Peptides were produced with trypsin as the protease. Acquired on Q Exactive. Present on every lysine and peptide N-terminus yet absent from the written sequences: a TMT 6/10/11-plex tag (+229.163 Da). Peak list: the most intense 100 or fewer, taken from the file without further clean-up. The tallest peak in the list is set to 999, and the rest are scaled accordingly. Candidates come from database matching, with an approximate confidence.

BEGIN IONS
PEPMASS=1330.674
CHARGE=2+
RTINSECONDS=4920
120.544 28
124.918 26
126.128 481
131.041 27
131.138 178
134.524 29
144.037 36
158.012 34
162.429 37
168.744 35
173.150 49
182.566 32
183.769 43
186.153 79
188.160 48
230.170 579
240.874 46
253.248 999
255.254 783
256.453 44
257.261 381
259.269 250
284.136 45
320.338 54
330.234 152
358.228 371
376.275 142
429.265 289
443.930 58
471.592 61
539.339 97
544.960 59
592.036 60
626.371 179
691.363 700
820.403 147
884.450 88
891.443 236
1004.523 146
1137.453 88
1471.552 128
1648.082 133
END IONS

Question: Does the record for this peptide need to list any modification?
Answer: No modifications to list.

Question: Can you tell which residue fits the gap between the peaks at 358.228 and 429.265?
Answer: Peak-to-peak difference 71.037; matches alanine (A), residue mass 71.037.

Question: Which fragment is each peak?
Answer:
mz,ion
376.275,y1 +K
539.339,y2 +Y
626.371,y3 +S
884.450,y5 +EE
358.228,b1 +Q
429.265,b2 +A
691.363,b4 +FD
820.403,b5 +E
891.443,b6 +A
1004.523,b7 +I
330.234,a1
230.170,cleaved tag
126.128,reporter ion
131.138,reporter ion

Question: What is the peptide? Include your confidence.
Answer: QAFDEAISELDTLNEESYK [0.99]

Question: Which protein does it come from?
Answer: 14-3-3 domain-containing protein (KIW84_057614, A0A9D4X6D3, Pisum sativum), residues 200 to 218.

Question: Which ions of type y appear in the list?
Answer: y1, y2, y3 and y5.

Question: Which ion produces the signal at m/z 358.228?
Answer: The peak at m/z 358.228 is assigned to b1, which represents the first residue (Q), charge 1+.

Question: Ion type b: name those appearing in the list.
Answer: b1, b2, b4, b5, b6 and b7.